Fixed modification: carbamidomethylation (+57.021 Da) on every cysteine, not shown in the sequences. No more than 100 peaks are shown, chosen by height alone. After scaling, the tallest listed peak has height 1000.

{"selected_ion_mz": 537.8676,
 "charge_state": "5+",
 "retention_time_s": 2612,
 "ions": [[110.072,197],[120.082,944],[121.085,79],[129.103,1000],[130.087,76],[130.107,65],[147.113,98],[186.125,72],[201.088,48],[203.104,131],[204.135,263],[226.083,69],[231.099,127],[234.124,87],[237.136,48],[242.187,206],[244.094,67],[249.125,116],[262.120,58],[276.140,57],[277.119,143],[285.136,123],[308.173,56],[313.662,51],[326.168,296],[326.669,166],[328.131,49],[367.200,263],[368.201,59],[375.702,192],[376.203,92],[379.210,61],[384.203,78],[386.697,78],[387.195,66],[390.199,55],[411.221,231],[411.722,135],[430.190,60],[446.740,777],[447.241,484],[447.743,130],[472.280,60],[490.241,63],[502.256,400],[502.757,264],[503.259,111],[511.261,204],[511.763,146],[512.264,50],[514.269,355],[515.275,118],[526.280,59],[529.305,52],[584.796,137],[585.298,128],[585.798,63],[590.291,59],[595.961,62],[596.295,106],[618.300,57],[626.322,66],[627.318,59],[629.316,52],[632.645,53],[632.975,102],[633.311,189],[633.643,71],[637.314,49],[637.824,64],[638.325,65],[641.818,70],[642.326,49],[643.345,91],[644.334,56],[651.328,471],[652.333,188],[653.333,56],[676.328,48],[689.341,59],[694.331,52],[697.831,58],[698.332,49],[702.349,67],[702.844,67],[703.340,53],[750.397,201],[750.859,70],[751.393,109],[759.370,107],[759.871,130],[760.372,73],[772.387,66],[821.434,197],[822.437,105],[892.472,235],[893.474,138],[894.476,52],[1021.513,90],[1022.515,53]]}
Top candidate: LKTEGNEQM[Oxidation]KVENFEAAVHFYGK (confident)
Modified residues: oxidation on M9; Formula: C119H181N31O38S; Mass error: +4.2 ppm; From protein: Small glutamine-rich tetratricopeptide repeat-containing protein alpha (SGTA, O43765); Neutral mass: 2684.302 Da
Fragment assignments: 147.113 y1, 204.135 y2, 367.200 y3, 514.269 y4, 651.328 y5, 326.168 y5 2+, 750.397 y6, 375.702 y6 2+, 821.434 y7, 411.221 y7 2+, 892.472 y8, 446.740 y8 2+, 1021.513 y9, 511.261 y9 2+, 584.796 y10 2+, 390.199 y10 3+, 641.818 y11 2+, 595.961 y15 3+, 242.187 b2, 472.280 b4, 529.305 b5, 643.345 b6, 772.387 b7, 386.697 b7 2+, 637.824 b11 2+, 702.349 b12 2+, 759.370 b13 2+, 129.103 y1-H2O, 130.087 y1-NH3, 186.125 y2-H2O, 249.125 y4-NH3 2+, 502.256 y9-H2O 2+, 697.831 y12-NH3 2+, 626.322 b6-NH3, 313.662 b6-NH3 2+, 629.316 b11-NH3 2+, 750.859 b13-NH3 2+, 201.088 EA internal, 203.104 TE-CO internal, 226.083 NE-H2O internal, 231.099 TE internal, 234.124 NF-CO internal, 237.136 VH internal, 244.094 NE internal, 262.120 NF internal, 276.140 M[Oxidation]K internal, 277.119 FE internal, 285.136 HF internal, 308.173 AVH internal, 379.210 AAVH internal, 384.203 VHF internal, 110.072 H immonium, 120.082 F immonium, 121.085 F immonium 13C, 130.107 y1-H2O 13C, 326.669 y5 2+ 13C, 368.201 y3 13C, 376.203 y6 2+ 13C, 387.195 b7 2+ 13C, 411.722 y7 2+ 13C, 447.241 y8 2+ 13C, 447.743 y8 2+ 13C2, 502.757 y9-H2O 2+ 13C, 503.259 y9-H2O 2+ 13C2, 511.763 y9 2+ 13C, 512.264 y9 2+ 13C2, 515.275 y4 13C, 585.298 y10 2+ 13C, 585.798 y10 2+ 13C2, 596.295 y15 3+ 13C, 638.325 b11 2+ 13C, 642.326 y11 2+ 13C, 652.333 y5 13C, 653.333 y5 13C2, 698.332 y12-NH3 2+ 13C, 759.871 b13 2+ 13C, 760.372 b13 2+ 13C2, 822.437 y7 13C, 893.474 y8 13C, 894.476 y8 13C2, 1022.515 y9 13C

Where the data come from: Source organism: Homo sapiens. Proteins were subjected to digestion with trypsin. Tandem mass spectra were obtained by HCD.